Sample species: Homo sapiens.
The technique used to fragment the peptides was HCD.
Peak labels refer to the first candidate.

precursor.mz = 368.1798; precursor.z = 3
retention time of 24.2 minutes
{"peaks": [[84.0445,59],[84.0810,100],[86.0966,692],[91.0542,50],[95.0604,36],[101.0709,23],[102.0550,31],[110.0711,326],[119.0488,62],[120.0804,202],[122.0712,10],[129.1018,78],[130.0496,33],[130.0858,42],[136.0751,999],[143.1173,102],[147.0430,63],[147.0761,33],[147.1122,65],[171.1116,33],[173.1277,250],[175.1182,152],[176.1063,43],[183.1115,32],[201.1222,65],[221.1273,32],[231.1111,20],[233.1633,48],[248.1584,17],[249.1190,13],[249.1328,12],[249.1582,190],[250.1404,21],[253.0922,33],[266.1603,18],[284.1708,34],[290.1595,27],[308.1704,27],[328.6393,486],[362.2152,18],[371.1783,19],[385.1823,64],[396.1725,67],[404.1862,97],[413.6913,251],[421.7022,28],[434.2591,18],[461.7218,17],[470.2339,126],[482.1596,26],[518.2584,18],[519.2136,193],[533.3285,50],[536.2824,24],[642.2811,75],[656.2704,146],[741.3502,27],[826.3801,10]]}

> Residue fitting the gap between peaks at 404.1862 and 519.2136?
For a gap of 115.0274, the match is aspartate (D), with residue mass 115.0269.

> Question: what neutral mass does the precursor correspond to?
The calculation (m/z − 1.00728) × 3 returns 1101.518 Da.

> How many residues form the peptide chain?
The peptide has 9 residues.

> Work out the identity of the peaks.
| m/z | ion |
|---|---|
| 175.1182 | y1 +R |
| 404.1862 | y3 +ND |
| 519.2136 | y4 +D |
| 656.2704 | y5 +H |
| 328.6393 | y5++ |
| 385.1823 | y6++ +L |
| 826.3801 | y7 +G |
| 413.6913 | y7++ |
| 470.2339 | y8++ +L |
| 461.7218 | y8-NH3++ |
| 249.1582 | a2 |
| 143.1173 | internal-LG-CO |
| 171.1116 | internal-LG |
| 253.0922 | internal-HD |
| 308.1704 | internal-GLH |
| 482.1596 | internal-HDND |
| 86.0966 | imm. L/I |
| 110.0711 | imm. H |
| 136.0751 | imm. Y |

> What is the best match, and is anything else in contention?
YLGLHDNDR (99%)

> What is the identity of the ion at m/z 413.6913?
mz=413.6913; ion=y7++; description=the last 7 residues (GLHDNDR), charge 2+

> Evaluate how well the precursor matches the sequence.
Error in ppm: -2.5 (calculated m/z 368.1807).